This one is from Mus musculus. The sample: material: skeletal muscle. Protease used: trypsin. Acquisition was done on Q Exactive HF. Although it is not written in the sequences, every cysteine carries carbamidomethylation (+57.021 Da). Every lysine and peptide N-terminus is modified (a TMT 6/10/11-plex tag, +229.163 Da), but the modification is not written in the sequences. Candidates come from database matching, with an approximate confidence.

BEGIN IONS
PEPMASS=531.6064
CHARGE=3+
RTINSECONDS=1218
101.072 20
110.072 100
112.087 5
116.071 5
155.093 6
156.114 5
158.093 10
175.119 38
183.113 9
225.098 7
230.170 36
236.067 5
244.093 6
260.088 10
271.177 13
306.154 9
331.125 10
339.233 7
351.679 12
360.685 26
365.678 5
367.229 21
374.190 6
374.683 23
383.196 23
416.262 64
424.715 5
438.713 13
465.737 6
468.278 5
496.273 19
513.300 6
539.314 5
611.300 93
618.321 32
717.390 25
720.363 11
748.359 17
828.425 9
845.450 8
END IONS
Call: HEDHQVSDGALR, probability 99%
Modified residues: only the fixed ones
Formula: C63[13C]4H106N21[15N]O23
Theoretical neutral mass: 1591.7906 Da
Intensity explained: 83%
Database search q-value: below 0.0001
Protein's organism: Mus musculus
Precursor neutral mass: 1591.797 Da
Identified fragments: 110.072 imm. H, 611.300 b3, 416.262 y4, 175.119 y1, 230.170 whole tag, 618.321 y6, 717.390 y7, 374.683 b4^2, 367.229 b1, 101.072 imm. Q, 496.273 b2, 748.359 b4, 271.177 y2-NH3, 438.713 b5^2, 720.363 a4, 260.088 internal-SDG, 331.125 internal-SDGA, 158.093 y1-NH3, 828.425 y8-NH3, 306.154 b3^2, 845.450 y8, 339.233 a1, 244.093 internal-DGA, 112.087 imm. R-NH3, 365.678 b4-H2O^2, 468.278 a2